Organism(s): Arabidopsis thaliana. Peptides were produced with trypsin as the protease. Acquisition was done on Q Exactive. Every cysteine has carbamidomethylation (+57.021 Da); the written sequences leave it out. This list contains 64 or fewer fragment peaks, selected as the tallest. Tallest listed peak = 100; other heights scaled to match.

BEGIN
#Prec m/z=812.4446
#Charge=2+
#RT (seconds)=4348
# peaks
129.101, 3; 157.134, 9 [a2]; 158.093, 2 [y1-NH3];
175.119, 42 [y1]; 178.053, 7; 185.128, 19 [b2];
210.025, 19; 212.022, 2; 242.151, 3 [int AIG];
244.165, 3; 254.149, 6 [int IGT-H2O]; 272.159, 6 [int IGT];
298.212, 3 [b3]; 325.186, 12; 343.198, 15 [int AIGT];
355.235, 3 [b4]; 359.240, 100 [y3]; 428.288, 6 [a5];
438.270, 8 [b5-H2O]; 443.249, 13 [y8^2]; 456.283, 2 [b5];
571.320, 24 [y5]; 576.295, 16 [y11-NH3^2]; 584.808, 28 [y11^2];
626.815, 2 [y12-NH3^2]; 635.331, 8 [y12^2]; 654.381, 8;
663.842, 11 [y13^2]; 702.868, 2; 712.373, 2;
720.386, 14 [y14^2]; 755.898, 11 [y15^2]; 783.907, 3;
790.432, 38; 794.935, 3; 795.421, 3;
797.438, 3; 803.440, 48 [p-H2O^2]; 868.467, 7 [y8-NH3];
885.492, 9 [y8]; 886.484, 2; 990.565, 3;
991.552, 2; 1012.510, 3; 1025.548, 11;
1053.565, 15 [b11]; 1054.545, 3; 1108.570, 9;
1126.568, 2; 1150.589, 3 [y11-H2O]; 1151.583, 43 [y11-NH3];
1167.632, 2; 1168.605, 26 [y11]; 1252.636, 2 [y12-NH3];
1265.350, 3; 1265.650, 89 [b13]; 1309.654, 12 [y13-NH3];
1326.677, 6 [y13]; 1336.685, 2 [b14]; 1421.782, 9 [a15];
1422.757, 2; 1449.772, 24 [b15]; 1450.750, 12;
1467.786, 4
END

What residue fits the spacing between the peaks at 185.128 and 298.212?
Taking the difference yields 113.084, in agreement with leucine or isoleucine (L/I), residue mass 113.084.

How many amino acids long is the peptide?
Number of residues: 16.

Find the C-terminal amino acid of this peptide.
Arginine (R)

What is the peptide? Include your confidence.
IAIGTPGEASRPDAIR
Conf.: almost certain, 99%

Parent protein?
Aquaporin TIP1-3 (TIP1-3, O82598), residues 6 to 21; the same sequence is also encoded elsewhere (other genes: 1).

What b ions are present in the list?
b2, b3, b4, b5, b11, b13, b14 and b15.